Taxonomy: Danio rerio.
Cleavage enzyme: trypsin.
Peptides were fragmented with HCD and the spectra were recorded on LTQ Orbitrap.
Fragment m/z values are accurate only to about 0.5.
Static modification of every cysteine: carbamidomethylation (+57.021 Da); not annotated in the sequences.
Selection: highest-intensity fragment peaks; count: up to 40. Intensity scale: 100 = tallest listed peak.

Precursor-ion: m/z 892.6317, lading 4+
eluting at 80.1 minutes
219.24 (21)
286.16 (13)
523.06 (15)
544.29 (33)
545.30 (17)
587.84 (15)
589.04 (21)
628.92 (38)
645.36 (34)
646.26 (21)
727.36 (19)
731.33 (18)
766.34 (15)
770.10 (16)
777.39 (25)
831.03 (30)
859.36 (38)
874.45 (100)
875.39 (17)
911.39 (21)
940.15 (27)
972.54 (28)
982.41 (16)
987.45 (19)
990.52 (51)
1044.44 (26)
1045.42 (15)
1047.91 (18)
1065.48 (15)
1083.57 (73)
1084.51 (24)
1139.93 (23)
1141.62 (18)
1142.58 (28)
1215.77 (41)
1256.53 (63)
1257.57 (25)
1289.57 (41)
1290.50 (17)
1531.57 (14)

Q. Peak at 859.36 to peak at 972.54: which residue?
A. The separation is 113.18, consistent with leucine or isoleucine (L/I) at residue mass 113.08.

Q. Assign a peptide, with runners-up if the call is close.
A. IEHTYTGGLDSDLGETMSECDPDGPLMCHTTK
Assignment confidence: firm
Could also be: none

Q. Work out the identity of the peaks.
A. y9++ at 523.06, b10++ at 544.29, b11++ at 587.84, y11++ at 628.92, b12++ at 645.36, y5+ at 646.26, b6-H2O+ at 727.36, y13++ at 766.34, y6+ at 777.39, y14++ at 831.03, b8+ at 859.36, y15++ at 874.45, b17++ at 911.39, y16++ at 940.15, b9+ at 972.54, y8+ at 987.45, y17++ at 990.52, y9+ at 1044.44, y9+ iso1 at 1045.42, y19++ at 1083.57, y20++ at 1139.93, y11+ at 1256.53, y11+ iso1 at 1257.57, b12+ at 1289.57, b12+ iso1 at 1290.50, y13+ at 1531.57